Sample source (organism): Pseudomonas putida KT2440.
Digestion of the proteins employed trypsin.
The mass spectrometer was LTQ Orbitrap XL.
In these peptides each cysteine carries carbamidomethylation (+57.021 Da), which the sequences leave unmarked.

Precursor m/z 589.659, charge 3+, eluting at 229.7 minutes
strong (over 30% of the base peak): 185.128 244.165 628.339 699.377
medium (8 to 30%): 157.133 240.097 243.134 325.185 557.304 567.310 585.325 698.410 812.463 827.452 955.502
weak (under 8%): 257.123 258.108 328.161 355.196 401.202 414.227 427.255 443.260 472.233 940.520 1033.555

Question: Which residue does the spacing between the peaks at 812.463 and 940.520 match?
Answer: Observed difference: 128.057. Matching residue: glutamine (Q). Residue mass: 128.059.

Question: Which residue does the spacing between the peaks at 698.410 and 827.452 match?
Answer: Subtraction gives 129.042, which matches the residue mass of glutamate (E) (129.043).

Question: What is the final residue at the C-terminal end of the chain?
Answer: K = lysine.

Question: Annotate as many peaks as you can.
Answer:
| m/z | ion |
|---|---|
| 244.165 | y2 |
| 443.260 | y4 |
| 557.304 | y5 |
| 628.339 | y6 |
| 699.377 | y7 |
| 812.463 | y8 |
| 940.520 | y9 |
| 185.128 | b2 |
| 427.255 | b4 |
| 585.325 | b6 |
| 698.410 | b7 |
| 827.452 | b8 |
| 955.502 | b9 |
| 355.196 | y3-NH3 |
| 567.310 | b6-H2O |
| 157.133 | a2 |
| 240.097 | EQ-H2O internal |
| 243.134 | LE internal |
| 257.123 | AAN internal |
| 258.108 | EQ internal |
| 328.161 | AANA internal |
| 401.202 | ALES internal |

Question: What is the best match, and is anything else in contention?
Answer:
#1 LALESALEQLAANAQPK	0.99

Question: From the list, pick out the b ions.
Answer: b2, b4, b6, b7, b8 and b9.

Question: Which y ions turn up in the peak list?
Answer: y2, y4, y5, y6, y7, y8 and y9.

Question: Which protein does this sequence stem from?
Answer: 3-dehydroquinate dehydratase 1 (aroQ1, Q88QD4), residues 135 to 151.